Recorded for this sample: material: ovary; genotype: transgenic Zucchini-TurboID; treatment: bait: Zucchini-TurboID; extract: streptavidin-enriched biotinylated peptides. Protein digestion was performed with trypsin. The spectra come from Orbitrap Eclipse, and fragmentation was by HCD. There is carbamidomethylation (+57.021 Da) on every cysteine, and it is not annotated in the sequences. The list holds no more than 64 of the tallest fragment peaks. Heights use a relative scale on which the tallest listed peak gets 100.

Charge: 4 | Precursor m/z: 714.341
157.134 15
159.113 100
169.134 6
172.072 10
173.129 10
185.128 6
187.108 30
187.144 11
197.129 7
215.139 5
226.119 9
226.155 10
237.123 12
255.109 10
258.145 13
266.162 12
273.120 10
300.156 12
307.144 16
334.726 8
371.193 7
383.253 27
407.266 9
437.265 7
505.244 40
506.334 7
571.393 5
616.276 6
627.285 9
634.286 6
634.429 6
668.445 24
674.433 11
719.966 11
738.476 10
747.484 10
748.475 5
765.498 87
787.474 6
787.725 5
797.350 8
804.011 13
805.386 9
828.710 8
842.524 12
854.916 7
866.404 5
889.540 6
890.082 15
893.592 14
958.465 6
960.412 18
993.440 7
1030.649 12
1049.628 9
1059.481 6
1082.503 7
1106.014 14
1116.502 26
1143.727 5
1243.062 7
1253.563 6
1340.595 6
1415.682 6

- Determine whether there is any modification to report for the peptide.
  No, there is none to report.

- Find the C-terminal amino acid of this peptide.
  Lysine (K)

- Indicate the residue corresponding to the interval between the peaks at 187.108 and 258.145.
  Peak-to-peak difference 71.037; matches alanine (A), residue mass 71.037.

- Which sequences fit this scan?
  SVAIDASPKTFSFYSHGVYYEPTCK
Match confidence: 99%

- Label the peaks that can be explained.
  307.14: y2 | 505.24: y4 | 634.29: y5 | 797.35: y6 | 960.41: y7 | 1059.48: y8 | 1116.50: y9 | 1253.56: y10 | 627.29: y10 2+ | 1340.60: y11 | 993.44: y16 2+ | 1106.01: y18 2+ | 828.71: y21 3+ | 866.40: y22 3+ | 890.08: y23 3+ | 187.11: b2 | 258.15: b3 | 616.28: y5-H2O | 159.11: a2 | 157.13: internal AI-CO | 185.13: internal AI | 226.16: internal PK | 300.16: internal AID | 371.19: internal AIDA

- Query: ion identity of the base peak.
  Peak m/z 159.113 -> a2: the first 2 residues (SV), charge 1+, minus CO.

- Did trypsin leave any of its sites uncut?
  Missed after K9; count 1.

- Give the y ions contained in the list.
  y2, y4, y5, y6, y7, y8, y9, y10, y11, y16, y18, y21, y22 and y23.

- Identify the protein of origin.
  26-29kD-proteinase (CtsK1, Q9V3U6), residues 465 to 489.